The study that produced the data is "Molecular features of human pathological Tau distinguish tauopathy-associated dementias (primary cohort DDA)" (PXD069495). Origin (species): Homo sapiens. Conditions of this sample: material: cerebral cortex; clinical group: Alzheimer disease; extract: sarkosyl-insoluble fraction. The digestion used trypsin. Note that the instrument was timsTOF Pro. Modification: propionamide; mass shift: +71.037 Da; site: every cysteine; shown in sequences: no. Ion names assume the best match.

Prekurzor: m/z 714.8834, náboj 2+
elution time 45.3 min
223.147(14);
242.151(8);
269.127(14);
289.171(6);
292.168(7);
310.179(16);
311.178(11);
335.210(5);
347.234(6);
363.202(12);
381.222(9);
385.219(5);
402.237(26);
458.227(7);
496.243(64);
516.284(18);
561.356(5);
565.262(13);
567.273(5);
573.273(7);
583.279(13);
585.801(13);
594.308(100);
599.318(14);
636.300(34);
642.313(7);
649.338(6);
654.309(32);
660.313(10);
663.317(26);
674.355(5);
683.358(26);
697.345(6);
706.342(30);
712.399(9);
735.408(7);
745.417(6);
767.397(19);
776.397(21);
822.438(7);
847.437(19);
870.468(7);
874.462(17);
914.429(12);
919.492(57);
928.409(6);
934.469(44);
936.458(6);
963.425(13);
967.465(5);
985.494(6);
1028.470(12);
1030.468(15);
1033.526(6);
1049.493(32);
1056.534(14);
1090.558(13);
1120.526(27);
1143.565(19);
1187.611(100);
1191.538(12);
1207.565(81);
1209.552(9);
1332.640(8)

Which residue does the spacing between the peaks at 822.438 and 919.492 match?
With a residue mass of 97.053, proline (P) matches the gap of 97.054.

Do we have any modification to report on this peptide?
No, none.

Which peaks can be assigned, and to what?
561.356 = y5, 735.408 = y6 +C, 822.438 = y7 +S, 919.492 = y8 +P, 1033.526 = y9 +N, 1090.558 = y10 +G, 1187.611 = y11 +P, 594.308 = y11^2+, 242.151 = b2 +IQ, 585.801 = y11-17^2+, 649.338 = y12-18^2+, 269.127 = int(PGN), 573.273 = int(PSCTL)

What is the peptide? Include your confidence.
IQPGNPSCTLSLK
Confidence in the match: 99%

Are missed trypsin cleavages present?
It has none.

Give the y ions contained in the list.
y5, y6, y7, y8, y9, y10 and y11.